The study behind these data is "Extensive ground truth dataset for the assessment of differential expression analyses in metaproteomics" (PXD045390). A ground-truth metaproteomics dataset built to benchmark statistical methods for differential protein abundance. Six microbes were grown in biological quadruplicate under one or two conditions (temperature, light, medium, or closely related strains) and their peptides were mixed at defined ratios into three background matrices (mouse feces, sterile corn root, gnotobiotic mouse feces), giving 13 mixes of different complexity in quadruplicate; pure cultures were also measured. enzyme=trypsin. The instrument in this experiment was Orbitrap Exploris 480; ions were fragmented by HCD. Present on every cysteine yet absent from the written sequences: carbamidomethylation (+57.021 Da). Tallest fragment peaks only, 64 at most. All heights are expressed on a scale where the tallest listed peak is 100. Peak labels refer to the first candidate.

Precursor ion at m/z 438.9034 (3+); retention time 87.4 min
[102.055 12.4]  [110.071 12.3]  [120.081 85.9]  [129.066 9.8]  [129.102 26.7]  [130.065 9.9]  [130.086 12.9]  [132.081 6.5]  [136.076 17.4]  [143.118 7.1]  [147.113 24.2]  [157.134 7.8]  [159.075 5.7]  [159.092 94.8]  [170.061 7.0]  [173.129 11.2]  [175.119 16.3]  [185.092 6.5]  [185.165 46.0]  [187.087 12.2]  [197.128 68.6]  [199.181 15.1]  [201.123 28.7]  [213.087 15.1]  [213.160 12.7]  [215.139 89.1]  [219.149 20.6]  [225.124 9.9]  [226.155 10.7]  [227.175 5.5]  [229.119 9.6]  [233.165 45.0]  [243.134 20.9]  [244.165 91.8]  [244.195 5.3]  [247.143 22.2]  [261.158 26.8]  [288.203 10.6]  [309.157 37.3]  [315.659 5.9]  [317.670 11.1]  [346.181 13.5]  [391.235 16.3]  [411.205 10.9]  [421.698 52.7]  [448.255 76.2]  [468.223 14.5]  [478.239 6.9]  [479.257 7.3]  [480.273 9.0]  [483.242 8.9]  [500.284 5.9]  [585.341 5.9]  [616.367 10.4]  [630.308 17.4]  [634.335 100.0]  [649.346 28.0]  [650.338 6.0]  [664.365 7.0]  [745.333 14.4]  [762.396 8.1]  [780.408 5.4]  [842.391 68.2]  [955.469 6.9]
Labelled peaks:
- y_1, 175.119
- y_3, 346.181
- y_4, 483.242
- y_5, 630.308
- y_5^2+, 315.659
- y_6, 745.333
- y_7, 842.391
- y_7^2+, 421.698
- y_8, 955.469
- y_8^2+, 478.239
- b_2, 261.158
- a_2, 233.165
- imm H, 110.071
- imm F, 120.081
Proposed peptide: IFVLPDFHGNR
Match confidence: 0.99
Mods: none
Chemical formula: C62H91N17O15
Monoisotopic mass: 1313.6881 Da
Intensity explained: 25%
Bonds covered: 8 of 10
Neutral mass: 1313.688 Da